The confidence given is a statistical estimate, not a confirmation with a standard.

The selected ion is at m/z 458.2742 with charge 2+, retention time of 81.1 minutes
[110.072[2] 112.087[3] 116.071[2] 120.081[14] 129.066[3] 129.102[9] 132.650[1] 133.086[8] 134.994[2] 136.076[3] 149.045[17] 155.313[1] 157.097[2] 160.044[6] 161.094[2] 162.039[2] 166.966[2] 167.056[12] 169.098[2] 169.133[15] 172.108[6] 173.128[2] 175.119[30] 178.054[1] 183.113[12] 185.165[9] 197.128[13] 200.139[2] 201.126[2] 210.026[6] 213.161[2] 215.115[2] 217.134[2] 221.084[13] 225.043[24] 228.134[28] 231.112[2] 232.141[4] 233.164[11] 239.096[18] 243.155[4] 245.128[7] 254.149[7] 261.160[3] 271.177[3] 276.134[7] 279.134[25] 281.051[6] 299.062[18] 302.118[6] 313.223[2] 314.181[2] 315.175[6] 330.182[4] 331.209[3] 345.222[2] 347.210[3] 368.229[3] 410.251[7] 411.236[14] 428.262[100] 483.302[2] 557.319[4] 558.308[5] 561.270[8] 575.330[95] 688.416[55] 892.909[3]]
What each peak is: imm. R-NH3 = 112.087, imm. F = 120.081, b2 = 129.066, int GV-CO = 129.102, int GV = 157.097, int PV-CO = 169.133, y1 = 175.119, int VI-CO = 185.165, int PV = 197.128, a3 = 200.139, int VI = 213.161, y2-NH3 = 215.115, int FP-CO = 217.134, b3 = 228.134, y2 = 232.141, int IF-CO = 233.164, int FP = 245.128, int PVG = 254.149, int IF = 261.160, y3-NH3 = 314.181, y3 = 331.209, y4-H2O = 410.251, y4-NH3 = 411.236, y4 = 428.262, y5-NH3 = 558.308, y5 = 575.330, y6 = 688.416
Proposed sequence: AGVIFPVGR [95%]
Modified residues: none
Elemental formula: C43H70N12O10
Share of listed intensity explained: 64%

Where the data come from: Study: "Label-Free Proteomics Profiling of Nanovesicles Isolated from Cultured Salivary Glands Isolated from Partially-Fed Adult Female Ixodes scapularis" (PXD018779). The sample derives from Ixodes scapularis. Salivary gland culture 24 h in vesicle-free L15C300; vesicles concentrated (300 kDa), sucrose gradient, ultracentrifuged; SDS-PAGE, silver stain, in-gel trypsin/Lys-C digestion, ZipTip; nanoLC C18 180 min gradient, Q Exactive HF DDA. The sample: material: salivary gland extracellular vesicles; time: partially fed adult female, 24 hours ex vivo culture; medium: L15C300 vesicle-free medium; extract: sucrose gradient vesicle fraction. Peptides were produced with trypsin as the protease. Source instrument: Q Exactive HF.